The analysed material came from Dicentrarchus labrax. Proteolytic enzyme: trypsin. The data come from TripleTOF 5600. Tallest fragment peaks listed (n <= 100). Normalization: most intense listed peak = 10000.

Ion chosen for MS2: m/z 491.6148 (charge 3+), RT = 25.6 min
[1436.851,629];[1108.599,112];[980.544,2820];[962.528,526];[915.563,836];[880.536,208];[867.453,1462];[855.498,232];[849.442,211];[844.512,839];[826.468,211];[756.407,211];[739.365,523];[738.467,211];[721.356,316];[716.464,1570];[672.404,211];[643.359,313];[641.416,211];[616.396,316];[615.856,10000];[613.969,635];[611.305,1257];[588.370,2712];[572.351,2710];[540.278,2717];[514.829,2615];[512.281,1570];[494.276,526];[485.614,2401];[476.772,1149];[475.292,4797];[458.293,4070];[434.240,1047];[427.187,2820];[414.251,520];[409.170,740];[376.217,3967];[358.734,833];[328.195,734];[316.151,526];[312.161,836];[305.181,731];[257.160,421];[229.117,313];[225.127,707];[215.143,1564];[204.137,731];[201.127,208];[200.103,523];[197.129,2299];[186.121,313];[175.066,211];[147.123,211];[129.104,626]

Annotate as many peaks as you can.
129.104 -> y1-H2O; 200.103 -> int AQ; 204.137 -> y2; 215.143 -> a2; 225.127 -> b2-H2O; 229.117 -> int DI; 257.160 -> int QK; 305.181 -> y3; 312.161 -> b3-H2O; 316.151 -> int LSD; 328.195 -> int AQK; 358.734 -> y7(2+); 376.217 -> y4; 414.251 -> y8-NH3(2+); 427.187 -> b4-H2O; 434.240 -> b8-H2O(2+); 458.293 -> y9(2+); 475.292 -> y5; 485.614 -> precursor-H2O(3+); 514.829 -> y10(2+); 572.351 -> y11(2+); 588.370 -> y6; 611.305 -> b6-H2O; 615.856 -> y12(2+); 672.404 -> y13(2+); 716.464 -> y7; 739.365 -> b7-H2O; 844.512 -> y8; 867.453 -> b8-H2O; 915.563 -> y9; 980.544 -> b9-H2O

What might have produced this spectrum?
ELSDIAQKIVATGK, probability 99%

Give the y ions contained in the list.
y2, y3, y4, y5, y6, y7, y8, y9, y10, y11, y12 and y13.

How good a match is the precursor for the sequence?
The error is -1.4 ppm relative to the theoretical m/z of 491.6155.

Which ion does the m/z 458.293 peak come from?
At m/z 458.293 the ion is y9(2+), which denotes the last 9 residues (AQKIVATGK), charge 2+.

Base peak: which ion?
Peak m/z 615.856 -> y12(2+): the last 12 residues (SDIAQKIVATGK), charge 2+.